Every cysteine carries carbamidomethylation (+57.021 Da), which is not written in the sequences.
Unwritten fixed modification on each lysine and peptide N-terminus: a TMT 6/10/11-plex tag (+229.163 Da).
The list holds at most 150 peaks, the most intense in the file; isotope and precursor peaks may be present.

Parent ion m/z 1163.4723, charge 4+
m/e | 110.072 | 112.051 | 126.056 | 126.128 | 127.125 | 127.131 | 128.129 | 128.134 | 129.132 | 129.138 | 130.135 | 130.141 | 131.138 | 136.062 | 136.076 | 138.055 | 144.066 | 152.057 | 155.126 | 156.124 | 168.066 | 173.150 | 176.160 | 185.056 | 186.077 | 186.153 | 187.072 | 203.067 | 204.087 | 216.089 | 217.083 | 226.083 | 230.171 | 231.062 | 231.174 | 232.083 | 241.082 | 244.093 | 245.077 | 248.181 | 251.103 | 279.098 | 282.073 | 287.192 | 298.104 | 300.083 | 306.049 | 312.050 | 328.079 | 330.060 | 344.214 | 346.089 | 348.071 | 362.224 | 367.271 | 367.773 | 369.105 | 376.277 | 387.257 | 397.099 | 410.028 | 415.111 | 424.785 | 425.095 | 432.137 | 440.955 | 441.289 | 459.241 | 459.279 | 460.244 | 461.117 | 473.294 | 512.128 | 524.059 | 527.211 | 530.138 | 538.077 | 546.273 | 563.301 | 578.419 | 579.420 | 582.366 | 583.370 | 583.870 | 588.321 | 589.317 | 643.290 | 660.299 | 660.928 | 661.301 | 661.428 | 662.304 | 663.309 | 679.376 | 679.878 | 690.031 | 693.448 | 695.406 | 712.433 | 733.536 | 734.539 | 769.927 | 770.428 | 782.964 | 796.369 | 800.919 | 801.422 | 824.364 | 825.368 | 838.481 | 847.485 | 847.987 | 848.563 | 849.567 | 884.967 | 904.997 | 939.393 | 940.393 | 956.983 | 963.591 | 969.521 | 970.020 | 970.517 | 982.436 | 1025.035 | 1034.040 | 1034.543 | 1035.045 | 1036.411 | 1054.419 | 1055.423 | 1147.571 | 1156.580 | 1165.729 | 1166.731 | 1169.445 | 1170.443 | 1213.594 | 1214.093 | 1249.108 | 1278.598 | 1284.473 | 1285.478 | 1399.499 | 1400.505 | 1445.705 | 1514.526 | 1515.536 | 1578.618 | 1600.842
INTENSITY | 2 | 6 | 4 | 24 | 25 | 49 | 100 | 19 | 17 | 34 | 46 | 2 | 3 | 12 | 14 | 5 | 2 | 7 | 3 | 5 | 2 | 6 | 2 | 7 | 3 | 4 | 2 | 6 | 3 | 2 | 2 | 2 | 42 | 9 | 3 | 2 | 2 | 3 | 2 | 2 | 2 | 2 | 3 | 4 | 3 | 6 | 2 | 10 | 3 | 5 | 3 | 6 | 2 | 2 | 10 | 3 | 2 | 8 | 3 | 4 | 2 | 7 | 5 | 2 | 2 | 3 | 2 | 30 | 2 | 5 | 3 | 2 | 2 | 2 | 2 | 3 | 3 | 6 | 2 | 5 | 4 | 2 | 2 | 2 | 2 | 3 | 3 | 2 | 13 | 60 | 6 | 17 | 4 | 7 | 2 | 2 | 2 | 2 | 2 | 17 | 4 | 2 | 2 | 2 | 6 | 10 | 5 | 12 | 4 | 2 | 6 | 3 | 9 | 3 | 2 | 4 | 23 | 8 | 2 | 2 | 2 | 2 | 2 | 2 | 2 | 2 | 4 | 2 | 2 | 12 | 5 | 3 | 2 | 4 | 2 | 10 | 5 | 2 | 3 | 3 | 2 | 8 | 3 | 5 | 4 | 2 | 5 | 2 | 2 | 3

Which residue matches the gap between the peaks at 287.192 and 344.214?
The spacing comes out at 57.022. That corresponds to glycine (G), residue mass 57.021.

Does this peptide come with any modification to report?
Yes. Reportable: phosphorylation on S14.

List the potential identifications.
  GGDSDYDDDDDDDS(+79.97)DDQADEDEEDEEDKDDKK	0.99

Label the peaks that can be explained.
128.129	tag reporter
661.301	b5
127.131	tag reporter
130.135	tag reporter
230.171	cleaved tag
129.138	tag reporter
459.241	b3
127.125	tag reporter
126.128	tag reporter
939.393	b7
128.134	tag reporter
662.304	b5 iso1
129.132	tag reporter
733.536	y2
136.076	imm. Y
660.928	y5²⁺
824.364	b6
1054.419	b8
367.271	y2²⁺
1169.445	b9
848.563	y3
231.062	DD internal
376.277	y1
940.393	b7 iso1
1284.473	b10
185.056	DS-H2O internal
546.273	b4
847.485	y8²⁺
661.428	y5²⁺ iso1
346.089	DDD internal
203.067	DS internal
796.369	a6
460.244	b3 iso1
1055.423	b8 iso1
424.785	y3²⁺
1514.526	b12
1170.443	b9 iso1
1399.499	b11
734.539	y2 iso1
825.368	b6 iso1
287.192	b1
663.309	b5 iso2
904.997	y9²⁺
1034.543	y11²⁺ iso1
1400.505	b11 iso1
1214.093	y14²⁺ iso1
1249.108	y15²⁺
1285.478	b10 iso1
344.214	b2
461.117	DDDD internal
847.987	y8²⁺ iso1
440.955	y5³⁺
367.773	y2²⁺ iso1
643.290	b5-H2O
131.138	tag reporter
1147.571	y13-NH3²⁺
244.093	DQ internal
849.567	y3 iso1
231.174	cleaved tag iso1
187.072	AD internal
588.321	DKD internal
130.141	tag reporter
782.964	y7²⁺
969.521	y10²⁺
441.289	y5³⁺ iso1
1213.594	y14²⁺
245.077	DE internal
473.294	y4-H2O²⁺
838.481	y8-H2O²⁺
251.103	DY-CO internal
279.098	DY internal
970.517	y10²⁺ iso2
1034.040	y11²⁺
1515.536	b12 iso1
963.591	y4
1035.045	y11²⁺ iso2
1025.035	y11-H2O²⁺
1036.411	b8-H2O
970.020	y10²⁺ iso1
217.083	DE-CO internal